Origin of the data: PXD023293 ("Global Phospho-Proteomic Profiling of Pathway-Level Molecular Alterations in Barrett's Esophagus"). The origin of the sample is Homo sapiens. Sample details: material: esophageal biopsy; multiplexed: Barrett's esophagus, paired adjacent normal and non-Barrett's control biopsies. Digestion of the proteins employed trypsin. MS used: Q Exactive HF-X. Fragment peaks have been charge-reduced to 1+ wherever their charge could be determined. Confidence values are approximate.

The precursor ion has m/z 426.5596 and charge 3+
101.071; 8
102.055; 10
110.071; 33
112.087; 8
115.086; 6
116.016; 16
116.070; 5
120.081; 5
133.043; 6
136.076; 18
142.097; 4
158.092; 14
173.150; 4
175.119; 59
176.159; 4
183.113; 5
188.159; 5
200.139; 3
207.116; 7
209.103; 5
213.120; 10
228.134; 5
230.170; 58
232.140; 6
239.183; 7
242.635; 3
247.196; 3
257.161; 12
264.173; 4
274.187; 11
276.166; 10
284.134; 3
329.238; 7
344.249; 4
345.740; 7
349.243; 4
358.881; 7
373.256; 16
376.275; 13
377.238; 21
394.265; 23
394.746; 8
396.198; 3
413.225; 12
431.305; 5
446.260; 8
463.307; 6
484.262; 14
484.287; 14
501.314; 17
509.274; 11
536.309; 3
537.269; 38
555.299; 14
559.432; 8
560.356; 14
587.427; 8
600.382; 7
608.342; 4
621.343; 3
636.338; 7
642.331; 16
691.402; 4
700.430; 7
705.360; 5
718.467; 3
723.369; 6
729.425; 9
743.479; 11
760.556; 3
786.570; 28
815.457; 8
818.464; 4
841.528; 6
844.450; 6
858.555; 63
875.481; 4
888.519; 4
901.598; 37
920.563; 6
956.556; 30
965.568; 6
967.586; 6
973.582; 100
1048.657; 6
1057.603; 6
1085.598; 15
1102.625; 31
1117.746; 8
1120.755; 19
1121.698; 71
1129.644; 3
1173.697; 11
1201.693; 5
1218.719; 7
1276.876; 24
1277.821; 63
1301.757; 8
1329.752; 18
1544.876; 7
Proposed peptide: (tmt)-FC(cam)VSAAHTR (prob. 0.99)
Chemical formula: C52[13C]4H89N16[15N]O15S
Backbone bonds with an ion: 8 of 8
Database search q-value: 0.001
Precursor neutral mass: 1276.657 Da
Order not fixed by the main ion series: none
What each peak is: 110.07 (imm. H); 112.09 (imm. R-NH3); 120.08 (imm. F); 133.04 (imm. C(cam)); 158.09 (y(1)-NH3); 175.12 (y(1)); 207.12 (y(3)^2+); 230.17 (whole tag); 242.64 (y(4)^2+); 276.17 (y(2)); 349.24 (a(1)); 377.24 (b(1)); 396.20 (y(3)-NH3); 413.23 (y(3)); 484.26 (y(4)); 509.27 (a(2)); 537.27 (b(2)); 555.30 (y(5)); 608.34 (a(3)); 636.34 (b(3)); 642.33 (y(6)); 705.36 (b(4)-H2O); 723.37 (b(4))